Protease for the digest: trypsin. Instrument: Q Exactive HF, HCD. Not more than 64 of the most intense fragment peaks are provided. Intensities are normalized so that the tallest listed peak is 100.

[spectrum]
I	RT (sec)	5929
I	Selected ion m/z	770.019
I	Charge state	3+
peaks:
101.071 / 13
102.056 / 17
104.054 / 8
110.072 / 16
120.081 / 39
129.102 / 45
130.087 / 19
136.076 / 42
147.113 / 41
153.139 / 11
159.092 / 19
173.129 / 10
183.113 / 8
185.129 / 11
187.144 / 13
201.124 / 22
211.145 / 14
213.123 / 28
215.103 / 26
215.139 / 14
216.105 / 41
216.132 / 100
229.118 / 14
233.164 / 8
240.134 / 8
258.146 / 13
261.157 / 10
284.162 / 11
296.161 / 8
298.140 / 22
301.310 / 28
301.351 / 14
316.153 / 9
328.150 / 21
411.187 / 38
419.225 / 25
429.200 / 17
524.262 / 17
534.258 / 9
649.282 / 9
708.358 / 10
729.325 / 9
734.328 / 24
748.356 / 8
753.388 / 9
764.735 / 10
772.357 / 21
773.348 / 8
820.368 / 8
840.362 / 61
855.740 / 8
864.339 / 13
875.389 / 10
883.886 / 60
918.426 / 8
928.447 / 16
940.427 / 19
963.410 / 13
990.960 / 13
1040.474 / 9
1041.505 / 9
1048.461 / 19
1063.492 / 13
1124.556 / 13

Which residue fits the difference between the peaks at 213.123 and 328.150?
A difference of 115.027 is observed; it matches aspartate (D), residue mass 115.027.

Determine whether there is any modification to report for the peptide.
Yes. Mods: acetylation on the N-terminus.

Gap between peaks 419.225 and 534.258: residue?
Delta = 115.033; match: aspartate (D) (residue mass 115.027).

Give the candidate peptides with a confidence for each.
(ac)-AVDTLSPDWDFDRVDDGSQK
Assignment confidence: very strong

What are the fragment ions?
y_14^2	840.362
y_15^2	883.886
y_1-H2O	129.102
y_1	147.113
F immonium	120.081
b_4-H2O	411.187
b_2	213.123
internal VD	215.103
y_4	419.225
y_12^2	734.328
internal LS	201.124
internal VDT-H2O	298.140
b_3	328.150
W immonium	159.092
y_18^2	1048.461
y_16^2	940.427
y_1-NH3	130.087
b_5-H2O	524.262
b_4	429.200
internal TL	215.139
y_17^2	990.960
y_2-NH3	258.146
Q immonium	101.071
internal TL-CO	187.144
a_2	185.129
internal LS-CO	173.129
b_7-H2O	708.358
internal VDT	316.153
y_5	534.258
y_6	649.282
y_7	748.356
internal LS-H2O	183.113

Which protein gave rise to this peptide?
WASH complex subunit 4 (Washc4, Q3UMB9), residues 2 to 21.

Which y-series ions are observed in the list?
y1, y4, y5, y6, y7, y12, y14, y15, y16, y17 and y18.